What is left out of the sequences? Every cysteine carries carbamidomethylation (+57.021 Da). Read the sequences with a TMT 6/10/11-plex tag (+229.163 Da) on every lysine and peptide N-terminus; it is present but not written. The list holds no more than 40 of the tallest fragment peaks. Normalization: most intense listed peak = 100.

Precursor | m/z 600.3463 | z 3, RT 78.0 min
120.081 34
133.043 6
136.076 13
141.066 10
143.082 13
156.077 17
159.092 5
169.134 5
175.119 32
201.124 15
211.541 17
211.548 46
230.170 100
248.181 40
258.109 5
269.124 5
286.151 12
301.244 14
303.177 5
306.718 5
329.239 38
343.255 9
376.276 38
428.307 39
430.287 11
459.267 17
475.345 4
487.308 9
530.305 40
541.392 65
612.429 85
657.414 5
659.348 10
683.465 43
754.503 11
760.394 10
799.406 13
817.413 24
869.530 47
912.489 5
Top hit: VVLAAADLGTEAGVQR
Probability correct: 99%
Other contenders: nothing close
PTMs: only the fixed ones; Calculated monoisotopic mass: 1798.0152 Da; Explained intensity: 68%; Bond coverage: 14 of 15; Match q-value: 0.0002; Protein match: Sepiapterin reductase (Spr, Q64105); Residues the ladder does not order: G13-V14
Marked peaks: 143.082 [AA internal], 175.119 [y(1)], 230.170 [whole tag], 258.109 [AAD internal], 286.151 [y(2)-NH3], 301.244 [a(1)], 303.177 [y(2)], 329.239 [b(1)], 428.307 [b(2)], 459.267 [y(4)], 530.305 [y(5)], 541.392 [b(3)], 612.429 [b(4)], 659.348 [y(6)], 683.465 [b(5)], 754.503 [b(6)], 760.394 [y(7)], 799.406 [y(8)-H2O], 817.413 [y(8)], 869.530 [b(7)], 912.489 [y(9)-H2O]

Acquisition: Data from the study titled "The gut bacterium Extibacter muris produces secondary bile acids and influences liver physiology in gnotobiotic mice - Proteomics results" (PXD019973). The sample analysed here came from Mus musculus. The sample: material: liver. Digested with trypsin. Mass spectrometer: Q Exactive HF.